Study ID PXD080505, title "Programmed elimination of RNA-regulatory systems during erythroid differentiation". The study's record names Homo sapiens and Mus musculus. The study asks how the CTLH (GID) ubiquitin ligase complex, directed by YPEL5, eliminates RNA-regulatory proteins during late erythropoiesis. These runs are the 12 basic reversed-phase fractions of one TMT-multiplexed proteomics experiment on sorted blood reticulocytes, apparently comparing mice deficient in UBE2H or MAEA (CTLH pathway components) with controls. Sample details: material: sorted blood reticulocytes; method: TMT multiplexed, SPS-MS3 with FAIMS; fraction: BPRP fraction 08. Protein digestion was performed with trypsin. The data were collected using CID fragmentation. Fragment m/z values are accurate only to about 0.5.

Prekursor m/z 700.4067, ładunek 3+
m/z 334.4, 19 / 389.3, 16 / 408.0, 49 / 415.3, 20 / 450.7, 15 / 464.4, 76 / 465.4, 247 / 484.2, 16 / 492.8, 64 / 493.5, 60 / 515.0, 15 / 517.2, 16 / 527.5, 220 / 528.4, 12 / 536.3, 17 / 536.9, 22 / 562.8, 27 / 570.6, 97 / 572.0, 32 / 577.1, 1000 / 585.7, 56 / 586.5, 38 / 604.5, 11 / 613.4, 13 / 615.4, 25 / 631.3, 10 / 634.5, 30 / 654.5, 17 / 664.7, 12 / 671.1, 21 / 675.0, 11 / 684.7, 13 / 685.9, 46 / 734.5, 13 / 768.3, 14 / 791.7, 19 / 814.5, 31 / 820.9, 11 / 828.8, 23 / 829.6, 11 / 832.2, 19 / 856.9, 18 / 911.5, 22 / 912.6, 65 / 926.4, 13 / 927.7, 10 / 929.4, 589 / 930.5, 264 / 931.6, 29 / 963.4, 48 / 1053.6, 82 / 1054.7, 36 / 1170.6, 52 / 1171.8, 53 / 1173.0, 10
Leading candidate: [TMT6plex]-LAGVPFLGSVPLDSQLTR
Conf.: confident
Competing matches: none close
Calculated mass: 2098.1989 Da
Mass error: -0.3 ppm
Matched intensity: 72%
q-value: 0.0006
Protein match: Cytosolic Fe-S cluster assembly factor NUBP2 (Nubp2, Q9R061)
Precursor neutral mass: 2098.198 Da
Order not shown by the fragments: L1-V4, P5-V10, P11-L16, T17-R18
Peak assignments: 465.4 -> y8(2+), 527.5 -> b9-H2O(2+), 570.6 -> b4, 577.1 -> b10-H2O(2+), 585.7 -> b10(2+), 911.5 -> y8-H2O, 912.6 -> b16(2+), 929.4 -> y8, 930.5 -> y8 M+1, 1053.6 -> b9-H2O, 1054.7 -> b9-H2O M+1, 1170.6 -> b10